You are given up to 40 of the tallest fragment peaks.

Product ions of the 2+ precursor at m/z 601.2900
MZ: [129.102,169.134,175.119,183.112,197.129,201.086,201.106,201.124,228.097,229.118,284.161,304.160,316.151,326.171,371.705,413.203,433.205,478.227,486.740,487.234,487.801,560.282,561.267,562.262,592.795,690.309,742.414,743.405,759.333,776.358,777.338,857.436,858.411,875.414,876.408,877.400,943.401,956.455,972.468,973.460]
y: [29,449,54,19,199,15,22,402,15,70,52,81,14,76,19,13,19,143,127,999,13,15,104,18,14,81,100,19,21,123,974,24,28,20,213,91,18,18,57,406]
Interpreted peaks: 175.119 y1 +R; 304.160 y2 +E; 433.205 y3 +Q[Deamidated]; 561.267 y4 +Q; 690.309 y5 +E; 777.338 y6 +S; 876.408 y7 +V; 973.460 y8 +P; 487.234 y8^2+; 229.118 b2 +DL; 326.171 b3 +P; 759.333 y6-H2O; 478.227 y8-H2O^2+; 201.124 a2; 169.134 int. PV-CO; 197.129 int. PV; 284.161 int. PVS; 316.151 int. VSE; 413.203 int. PVSE
Suggested sequence: DLPVSEQQ[Deamidated]ER
Reliability: strong
PTMs: deamidation on Q8
Chemical formula: C49H80N14O21
Calculated monoisotopic mass: 1200.5622 Da
Error: +2.7 ppm
Source protein: 26S proteasome non-ATPase regulatory subunit 13 (PSMD13, Q9UNM6)

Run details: Species: Homo sapiens. Digestion protease: trypsin. Fragmentation was carried out by HCD.